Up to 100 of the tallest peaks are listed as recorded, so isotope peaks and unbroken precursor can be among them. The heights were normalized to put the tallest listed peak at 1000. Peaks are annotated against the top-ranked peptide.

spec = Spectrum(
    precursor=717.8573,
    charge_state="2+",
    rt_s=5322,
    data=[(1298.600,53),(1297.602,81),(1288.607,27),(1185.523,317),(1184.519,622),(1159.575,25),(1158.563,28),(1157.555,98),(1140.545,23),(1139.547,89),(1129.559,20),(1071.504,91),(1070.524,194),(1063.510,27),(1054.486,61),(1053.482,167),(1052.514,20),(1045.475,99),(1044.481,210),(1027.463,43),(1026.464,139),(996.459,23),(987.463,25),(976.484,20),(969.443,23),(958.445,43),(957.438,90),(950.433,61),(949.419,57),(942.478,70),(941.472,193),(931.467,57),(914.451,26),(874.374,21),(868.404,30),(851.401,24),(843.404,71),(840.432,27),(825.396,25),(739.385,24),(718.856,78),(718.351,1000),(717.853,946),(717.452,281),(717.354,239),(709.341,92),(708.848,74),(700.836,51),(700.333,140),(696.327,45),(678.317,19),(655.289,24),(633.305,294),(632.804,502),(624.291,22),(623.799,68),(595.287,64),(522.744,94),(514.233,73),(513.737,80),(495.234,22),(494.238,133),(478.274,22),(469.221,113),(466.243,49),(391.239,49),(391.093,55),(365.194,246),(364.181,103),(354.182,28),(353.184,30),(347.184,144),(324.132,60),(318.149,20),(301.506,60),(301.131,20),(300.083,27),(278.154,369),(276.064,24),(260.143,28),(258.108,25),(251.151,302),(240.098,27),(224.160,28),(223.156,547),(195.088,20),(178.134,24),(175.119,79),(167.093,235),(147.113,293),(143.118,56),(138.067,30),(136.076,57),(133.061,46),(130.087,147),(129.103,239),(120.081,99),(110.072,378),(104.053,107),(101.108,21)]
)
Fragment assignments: {"632.804": "y10^2", "110.072": "imm. H", "278.154": "y2", "633.305": "y10^2 isotope", "147.113": "y1", "365.194": "b3", "129.103": "y1-H2O", "1044.481": "b9", "1070.524": "y9", "941.472": "y8", "1053.482": "y9-NH3", "130.087": "y1-NH3", "347.184": "b3-H2O", "1026.464": "b9-H2O", "494.238": "b4", "104.053": "imm. M", "120.081": "imm. F", "1157.555": "b10", "522.744": "b9^2", "709.341": "precursor-NH3^2", "957.438": "b8", "1139.547": "b10-H2O", "513.737": "b9-H2O^2", "708.848": "precursor-H2O^2", "843.404": "b7", "942.478": "y8 isotope", "623.799": "y10-H2O^2", "595.287": "b5", "1054.486": "y9-NH3 isotope", "324.132": "internal H(cam)E", "143.118": "a2", "466.243": "a4", "391.239": "y3", "696.327": "b6", "958.445": "b8 isotope", "1027.463": "b9-H2O isotope", "260.143": "y2-H2O", "1158.563": "b10 isotope", "1288.607": "b11", "840.432": "y7", "825.396": "b7-H2O", "1159.575": "b10 2nd isotope", "739.385": "y6", "1140.545": "b10-H2O isotope", "624.291": "y10-NH3^2", "478.274": "y4", "101.108": "imm. K", "1052.514": "y9-H2O", "678.317": "b6-H2O"}
Candidate peptides:
1) GIH(cam)ETTFNSIMK: 75%
2) other: 25%
Measured neutral mass: 1433.700 Da

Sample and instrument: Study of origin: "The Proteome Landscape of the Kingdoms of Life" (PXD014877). Sample conditions: organism: Gallus gallus; fraction: high-pH fraction 7. The protease used was trypsin. MS/MS on Q Exactive, fragmentation by HCD.